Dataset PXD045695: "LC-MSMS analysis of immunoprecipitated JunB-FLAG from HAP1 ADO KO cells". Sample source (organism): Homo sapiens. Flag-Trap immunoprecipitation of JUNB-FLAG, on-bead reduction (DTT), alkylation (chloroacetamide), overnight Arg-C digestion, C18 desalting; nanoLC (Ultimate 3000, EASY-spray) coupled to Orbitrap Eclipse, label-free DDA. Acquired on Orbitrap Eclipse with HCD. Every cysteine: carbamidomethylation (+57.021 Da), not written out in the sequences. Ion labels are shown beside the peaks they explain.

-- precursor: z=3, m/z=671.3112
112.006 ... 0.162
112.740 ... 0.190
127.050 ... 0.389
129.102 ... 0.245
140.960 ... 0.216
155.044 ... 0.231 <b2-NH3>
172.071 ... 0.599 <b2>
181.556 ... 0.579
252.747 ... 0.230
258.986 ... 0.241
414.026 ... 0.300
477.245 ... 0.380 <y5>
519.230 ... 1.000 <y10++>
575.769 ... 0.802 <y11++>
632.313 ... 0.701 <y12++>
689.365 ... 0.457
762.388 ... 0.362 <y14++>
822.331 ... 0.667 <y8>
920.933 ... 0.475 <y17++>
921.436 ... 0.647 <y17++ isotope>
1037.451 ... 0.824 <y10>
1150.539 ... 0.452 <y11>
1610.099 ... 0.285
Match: GNSDDFILISKDDDGSSAR - 0.90
PTMs: none; Formula: C82H130N24O35; Calculated mass: 2010.9130 Da; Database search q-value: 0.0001; Protein match: TBC1 domain family member 5 (TBC1D5, Q92609); Protein positions: 710-728; Taxon: Homo sapiens; Observed mass: 2010.912 Da